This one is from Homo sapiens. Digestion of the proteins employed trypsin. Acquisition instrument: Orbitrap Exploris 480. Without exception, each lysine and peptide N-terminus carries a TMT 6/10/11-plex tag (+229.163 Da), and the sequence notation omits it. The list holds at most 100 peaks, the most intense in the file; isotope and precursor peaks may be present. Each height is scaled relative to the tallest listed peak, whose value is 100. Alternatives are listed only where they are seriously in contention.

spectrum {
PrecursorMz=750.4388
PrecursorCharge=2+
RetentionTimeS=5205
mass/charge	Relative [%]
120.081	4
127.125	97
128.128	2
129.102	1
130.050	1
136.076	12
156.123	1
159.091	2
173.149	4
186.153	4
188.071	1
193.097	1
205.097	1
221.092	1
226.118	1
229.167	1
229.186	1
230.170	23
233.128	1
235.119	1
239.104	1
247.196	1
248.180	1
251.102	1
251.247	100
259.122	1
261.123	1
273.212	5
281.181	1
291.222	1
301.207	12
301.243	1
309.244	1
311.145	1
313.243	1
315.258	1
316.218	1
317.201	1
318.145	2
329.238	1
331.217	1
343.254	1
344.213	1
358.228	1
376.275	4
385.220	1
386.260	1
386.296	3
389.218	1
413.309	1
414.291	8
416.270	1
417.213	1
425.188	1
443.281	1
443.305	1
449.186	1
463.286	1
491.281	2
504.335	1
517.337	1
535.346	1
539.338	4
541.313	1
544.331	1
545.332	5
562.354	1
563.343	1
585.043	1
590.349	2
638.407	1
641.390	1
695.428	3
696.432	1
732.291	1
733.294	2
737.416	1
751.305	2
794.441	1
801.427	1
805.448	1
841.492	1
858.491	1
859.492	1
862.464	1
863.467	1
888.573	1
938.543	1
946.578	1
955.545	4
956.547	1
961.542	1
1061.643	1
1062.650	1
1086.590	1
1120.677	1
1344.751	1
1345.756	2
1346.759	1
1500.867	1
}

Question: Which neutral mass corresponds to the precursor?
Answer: M = (m/z − 1.00728) × 2 = 1498.863 Da.

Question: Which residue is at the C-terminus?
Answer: Residue: lysine (K).

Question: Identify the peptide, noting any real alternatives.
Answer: AIMPYGVYK - confident

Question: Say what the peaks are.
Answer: 127.125 [reporter], 128.128 [reporter], 136.076 [Imm-Y], 230.170 [intact tag], 273.212 [a1], 301.207 [b1], 318.145 [internal PYG], 376.275 [y1], 386.296 [a2], 414.291 [b2], 417.213 [internal PYGV], 449.186 [internal MPYG], 517.337 [a3], 539.338 [y2], 545.332 [b3], 638.407 [y3], 695.428 [y4], 696.432 [y4+i], 805.448 [b5], 858.491 [y5], 859.492 [y5+i], 862.464 [b6], 863.467 [b6+i], 955.545 [y6], 956.547 [y6+i], 961.542 [b7], 1086.590 [y7]

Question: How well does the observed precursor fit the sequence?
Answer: The calculated value is m/z 750.4385, and the resulting error is +0.5 ppm.

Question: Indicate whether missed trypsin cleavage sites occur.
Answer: None were missed.

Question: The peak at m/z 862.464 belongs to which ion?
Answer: m/z 862.464 is assigned as b6, that is, the first 6 residues (AIMPYG), charge 1+.

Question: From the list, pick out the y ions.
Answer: y1, y2, y3, y4, y5, y6 and y7.